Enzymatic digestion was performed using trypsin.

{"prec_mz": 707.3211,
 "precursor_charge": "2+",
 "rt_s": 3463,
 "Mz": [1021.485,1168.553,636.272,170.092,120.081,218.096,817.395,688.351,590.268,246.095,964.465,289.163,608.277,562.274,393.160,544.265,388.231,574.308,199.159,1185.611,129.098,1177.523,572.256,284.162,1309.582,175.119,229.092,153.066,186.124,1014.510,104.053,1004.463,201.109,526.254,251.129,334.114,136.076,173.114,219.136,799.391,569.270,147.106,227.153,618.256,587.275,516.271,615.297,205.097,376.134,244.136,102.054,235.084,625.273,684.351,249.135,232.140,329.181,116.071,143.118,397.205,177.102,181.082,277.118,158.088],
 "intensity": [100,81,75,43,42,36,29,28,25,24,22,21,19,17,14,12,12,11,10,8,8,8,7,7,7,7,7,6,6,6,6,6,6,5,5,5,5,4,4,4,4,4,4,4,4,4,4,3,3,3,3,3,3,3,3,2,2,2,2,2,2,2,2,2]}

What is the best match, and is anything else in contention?
NMFGFENWVGGR [0.99]

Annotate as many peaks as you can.
1021.49 -> y9, 1168.55 -> y10, 120.08 -> immonium F, 218.10 -> a2, 817.40 -> y7, 688.35 -> y6, 964.47 -> y8, 289.16 -> y3, 393.16 -> b3, 388.23 -> y4, 574.31 -> y5, 175.12 -> y1, 104.05 -> immonium M, 1004.46 -> y9-NH3, 799.39 -> y7-H2O, 205.10 -> internal FG, 376.13 -> b3-NH3, 102.05 -> immonium E, 232.14 -> y2, 177.10 -> internal FG-CO, 277.12 -> internal FE

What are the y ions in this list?
y1, y2, y3, y4, y5, y6, y7, y8, y9 and y10.

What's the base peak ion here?
The signal at m/z 1021.485 corresponds to y9, namely the last 9 residues (GFENWVGGR), charge 1+.

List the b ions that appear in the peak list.
b3.